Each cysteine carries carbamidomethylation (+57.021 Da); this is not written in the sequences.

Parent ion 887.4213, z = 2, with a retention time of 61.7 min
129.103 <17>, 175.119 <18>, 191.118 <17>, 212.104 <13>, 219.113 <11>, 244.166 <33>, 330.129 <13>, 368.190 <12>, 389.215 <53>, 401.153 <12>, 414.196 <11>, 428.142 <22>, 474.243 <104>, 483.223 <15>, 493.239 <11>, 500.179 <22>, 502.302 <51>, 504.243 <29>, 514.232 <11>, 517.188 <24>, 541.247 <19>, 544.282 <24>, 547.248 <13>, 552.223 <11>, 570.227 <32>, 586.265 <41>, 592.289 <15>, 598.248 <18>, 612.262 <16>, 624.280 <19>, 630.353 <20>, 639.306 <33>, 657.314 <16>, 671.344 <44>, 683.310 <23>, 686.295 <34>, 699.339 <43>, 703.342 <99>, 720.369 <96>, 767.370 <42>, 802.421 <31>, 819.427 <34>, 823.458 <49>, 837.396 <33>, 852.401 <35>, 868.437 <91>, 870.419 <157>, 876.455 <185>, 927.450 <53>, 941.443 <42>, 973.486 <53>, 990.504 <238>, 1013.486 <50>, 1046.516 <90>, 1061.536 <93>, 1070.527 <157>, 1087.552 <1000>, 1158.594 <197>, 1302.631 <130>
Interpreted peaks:
mz,ion
129.103,y1-18
212.104,PN internal
330.129,VDD internal
389.215,y4
502.302,y5
544.282,y10^2
586.265,PNGVW(+31.99) internal
598.248,b7-18
703.342,y6-17
720.369,y6
802.421,y7-17
819.427,y7
876.455,y8
973.486,y9-17
990.504,y9
1070.527,y10-17
1087.552,y10
1158.594,y11
1302.631,y13
Best candidate: AAVDDGSAPNGVW(+31.99)IGGQK (confidence 90%)
Molecular formula: C75H116N22O28; Calculated monoisotopic mass: 1772.8329 Da; Precursor mass error: -2.8 ppm; Bond coverage: 9 of 17

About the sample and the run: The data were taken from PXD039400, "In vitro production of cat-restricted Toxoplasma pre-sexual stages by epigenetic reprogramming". Species listed for the study: Homo sapiens and Toxoplasma gondii RH. Conditions of this sample: strain: RH AP2XII-1 mAID / AP2XI-2 mAID; material: infected human foreskin fibroblast cells; genotype: AP2XII-1 and AP2XI-2 conditional double knockdown (auxin-inducible degron); treatment: indole-3-acetic acid (AP2 depletion); time: 48 h; medium: DMEM with 10% fetal bovine serum. Cleaved with trypsin. Recorded on Q Exactive HF.